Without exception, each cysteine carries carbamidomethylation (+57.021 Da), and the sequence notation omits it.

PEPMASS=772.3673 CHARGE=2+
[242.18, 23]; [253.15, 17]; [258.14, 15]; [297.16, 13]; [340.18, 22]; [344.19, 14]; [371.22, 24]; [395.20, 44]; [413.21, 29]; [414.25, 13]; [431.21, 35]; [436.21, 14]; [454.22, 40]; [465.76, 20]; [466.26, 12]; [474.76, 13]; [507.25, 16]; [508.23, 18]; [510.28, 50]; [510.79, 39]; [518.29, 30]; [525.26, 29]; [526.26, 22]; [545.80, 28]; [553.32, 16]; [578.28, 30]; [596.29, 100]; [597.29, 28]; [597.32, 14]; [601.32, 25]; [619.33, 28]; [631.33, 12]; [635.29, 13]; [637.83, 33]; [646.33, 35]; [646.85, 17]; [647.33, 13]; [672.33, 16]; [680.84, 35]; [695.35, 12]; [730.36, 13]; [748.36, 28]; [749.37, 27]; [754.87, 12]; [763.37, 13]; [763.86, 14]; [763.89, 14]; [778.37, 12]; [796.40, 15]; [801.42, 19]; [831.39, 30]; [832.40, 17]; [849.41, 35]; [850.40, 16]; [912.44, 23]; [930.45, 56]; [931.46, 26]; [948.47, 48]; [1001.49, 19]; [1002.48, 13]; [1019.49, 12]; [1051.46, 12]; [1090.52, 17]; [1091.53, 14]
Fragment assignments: {"596.29": "y6", "930.45": "b8-18", "948.47": "b8", "454.22": "y4", "849.41": "b7", "518.29": "b4", "831.39": "b7-18", "578.28": "y6-18", "525.26": "y5", "748.36": "b6", "597.29": "y6 iso1", "619.33": "b5", "601.32": "b5-18", "371.22": "b3", "242.18": "b2", "340.18": "y3", "1001.49": "b9-18", "508.23": "y5-17", "1090.52": "b10", "253.15": "y2", "507.25": "y5-18", "850.40": "b7 iso1", "796.40": "y8", "436.21": "y4-18", "1091.53": "b10 iso1", "730.36": "b6-18", "763.37": "prec-18(2+)", "1019.49": "b9", "778.37": "y8-18", "695.35": "y7"}
Assignment: IQEFTETVAANSSF (prob. 99%)
Chemical formula: C68H102N16O25 | Precursor mass error: -0.1 ppm | Explained intensity: 52% | Backbone bonds with an ion: 11 of 13 | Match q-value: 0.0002 | Protein match: Arrestin-C (ARR3, P36575) | Observed mass: 1542.720 Da | Order not shown by the fragments: I1-Q2, S13-F14

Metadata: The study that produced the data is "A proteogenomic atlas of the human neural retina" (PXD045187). The sample was sourced from Homo sapiens. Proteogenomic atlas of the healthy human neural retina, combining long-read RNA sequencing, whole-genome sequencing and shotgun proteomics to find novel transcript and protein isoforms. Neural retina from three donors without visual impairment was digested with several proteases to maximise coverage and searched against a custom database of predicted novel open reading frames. Sample details: material: neural retina; clinical group: healthy (no visual impairment). The enzyme used for digestion was chymotrypsin. The measurements were made on timsTOF Pro 2. The fragment scans are low resolution (about ±0.5 m/z).